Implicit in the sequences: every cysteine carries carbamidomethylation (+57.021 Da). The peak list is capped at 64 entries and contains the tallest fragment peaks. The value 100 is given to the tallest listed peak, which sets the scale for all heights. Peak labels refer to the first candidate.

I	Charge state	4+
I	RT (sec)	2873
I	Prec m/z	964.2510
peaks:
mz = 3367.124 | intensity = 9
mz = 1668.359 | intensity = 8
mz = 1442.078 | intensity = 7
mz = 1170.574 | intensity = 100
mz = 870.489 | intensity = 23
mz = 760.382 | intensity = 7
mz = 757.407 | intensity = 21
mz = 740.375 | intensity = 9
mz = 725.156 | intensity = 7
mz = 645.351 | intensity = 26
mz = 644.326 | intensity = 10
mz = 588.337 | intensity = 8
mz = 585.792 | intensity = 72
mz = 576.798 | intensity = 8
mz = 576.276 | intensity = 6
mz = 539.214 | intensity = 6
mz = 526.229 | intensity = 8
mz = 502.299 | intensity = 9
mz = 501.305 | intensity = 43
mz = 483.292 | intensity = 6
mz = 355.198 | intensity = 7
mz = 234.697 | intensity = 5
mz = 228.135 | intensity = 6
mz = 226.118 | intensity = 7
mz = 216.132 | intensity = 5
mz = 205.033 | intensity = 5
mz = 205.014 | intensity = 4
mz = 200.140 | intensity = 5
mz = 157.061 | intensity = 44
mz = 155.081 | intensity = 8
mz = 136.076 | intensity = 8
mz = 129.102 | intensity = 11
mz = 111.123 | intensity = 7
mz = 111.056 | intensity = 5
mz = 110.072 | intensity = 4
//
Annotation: 110.072 is imm H; 129.102 is y1-H2O; 136.076 is imm Y; 155.081 is int(PG); 200.140 is int(KA); 216.132 is y2-H2O; 226.118 is int(PGA); 228.135 is int(VQ); 355.198 is int(SPGL); 483.292 is y5-H2O; 501.305 is y5; 526.229 is int(PGAGQD); 585.792 is y13 2+; 588.337 is y6; 645.351 is y7; 740.375 is b7-H2O; 760.382 is y8; 1170.574 is y13
Potential peptides:
* [+42.0106]-DVTTSVLIVNNKAHMVTLDYTVQVPGAGQDGSPGLSK (tentative, 60%)
* something else (tentative, 40%)

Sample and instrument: Origin (species): Homo sapiens. Digest: trypsin. MS/MS fragmentation: HCD.